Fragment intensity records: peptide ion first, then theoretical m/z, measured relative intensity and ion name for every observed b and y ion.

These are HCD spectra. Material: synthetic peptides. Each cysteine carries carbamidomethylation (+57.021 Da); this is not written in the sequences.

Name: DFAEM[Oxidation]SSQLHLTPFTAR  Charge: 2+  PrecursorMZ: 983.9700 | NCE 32
mass:175.119; height:21; label:y1 / mass:246.156; height:7; label:y2 / mass:263.103; height:32; label:b2 / mass:334.140; height:21; label:b3 / mass:347.204; height:7; label:y3 / mass:463.182; height:17; label:b4 / mass:471.761; height:3; label:y8^2+ / mass:494.272; height:3; label:y4 /
mass:591.325; height:100; label:y5 / mass:592.333; height:30; label:y10^2+ / mass:610.218; height:5; label:b5 / mass:635.849; height:4; label:y11^2+ / mass:679.365; height:8; label:y12^2+ / mass:692.373; height:71; label:y6 / mass:697.250; height:4; label:b6 / mass:752.882; height:7; label:y13^2+ /
mass:784.282; height:3; label:b7 / mass:805.457; height:44; label:y7 / mass:817.404; height:6; label:y14^2+ / mass:852.922; height:6; label:y15^2+ / mass:912.340; height:3; label:b8 / mass:926.457; height:5; label:y16^2+ / mass:942.516; height:70; label:y8 / mass:1025.424; height:6; label:b9 /
mass:1055.600; height:29; label:y9 / mass:1162.483; height:12; label:b10 / mass:1183.658; height:14; label:y10 / mass:1270.690; height:16; label:y11 / mass:1275.567; height:7; label:b11 / mass:1357.722; height:21; label:y12 / mass:1376.615; height:8; label:b12 / mass:1504.758; height:4; label:y13 /
mass:1620.736; height:2; label:b14

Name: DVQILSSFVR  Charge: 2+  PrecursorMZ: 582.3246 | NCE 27
mass:175.119; height:7; label:y1 / mass:215.103; height:32; label:b2 / mass:274.187; height:4; label:y2 / mass:343.161; height:93; label:b3 / mass:354.706; height:4; label:y6^2+ / mass:421.256; height:8; label:y3 / mass:456.245; height:38; label:b4 / mass:475.277; height:13; label:y8^2+ /
mass:508.288; height:23; label:y4 / mass:569.329; height:8; label:b5 / mass:595.320; height:82; label:y5 / mass:656.361; height:2; label:b6 / mass:708.404; height:100; label:y6 / mass:821.488; height:61; label:y7 / mass:949.547; height:26; label:y8

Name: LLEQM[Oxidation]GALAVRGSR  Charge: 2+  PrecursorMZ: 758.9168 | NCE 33
mass:175.119; height:88; label:y1 / mass:227.175; height:100; label:b2 / mass:262.151; height:12; label:y2 / mass:319.172; height:69; label:y3 / mass:356.218; height:36; label:b3 / mass:379.735; height:5; label:y7^2+ / mass:415.254; height:9; label:y8^2+ / mass:443.764; height:38; label:y9^2+ /
mass:475.274; height:21; label:y4 / mass:484.277; height:26; label:b4 / mass:517.282; height:7; label:y10^2+ / mass:574.342; height:7; label:y5 / mass:581.311; height:88; label:y11^2+ / mass:628.345; height:66; label:b12^2+ / mass:631.312; height:10; label:b5 / mass:645.379; height:17; label:y6 /
mass:645.833; height:48; label:y12^2+ / mass:702.375; height:19; label:y13^2+ / mass:829.500; height:7; label:y8 / mass:886.522; height:41; label:y9 / mass:1033.557; height:9; label:y10 / mass:1161.616; height:5; label:y11 / mass:1198.661; height:9; label:b11 / mass:1342.715; height:10; label:b13

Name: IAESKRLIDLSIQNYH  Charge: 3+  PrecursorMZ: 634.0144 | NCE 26
mass:156.077; height:100; label:y1 / mass:185.128; height:54; label:b2 / mass:314.171; height:8; label:b3 / mass:319.140; height:23; label:y2 / mass:433.183; height:15; label:y3 / mass:456.287; height:15; label:b8^2+ / mass:513.801; height:46; label:b9^2+ / mass:561.242; height:23; label:y4 /
mass:570.343; height:15; label:b10^2+ / mass:613.859; height:23; label:b11^2+ / mass:670.401; height:15; label:b12^2+ / mass:674.326; height:15; label:y5 / mass:734.430; height:15; label:b13^2+ / mass:750.420; height:8; label:y12^2+ / mass:761.358; height:31; label:y6 / mass:791.452; height:23; label:b14^2+ /
mass:793.936; height:38; label:y13^2+ / mass:858.457; height:69; label:y14^2+ / mass:872.983; height:15; label:b15^2+ / mass:874.442; height:15; label:y7 / mass:893.976; height:54; label:y15^2+ / mass:989.469; height:15; label:y8

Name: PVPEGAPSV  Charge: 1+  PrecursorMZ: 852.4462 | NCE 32
mass:197.128; height:13; label:b2 / mass:205.118; height:4; label:y2 / mass:294.181; height:4; label:b3 / mass:302.171; height:92; label:y3 / mass:373.208; height:6; label:y4 / mass:423.224; height:6; label:b4 / mass:430.230; height:3; label:y5 / mass:480.245; height:4; label:b5 /
mass:551.282; height:38; label:b6 / mass:559.272; height:2; label:y6 / mass:648.335; height:2; label:b7 / mass:656.325; height:100; label:y7 / mass:735.367; height:2; label:b8 / mass:755.393; height:4; label:y8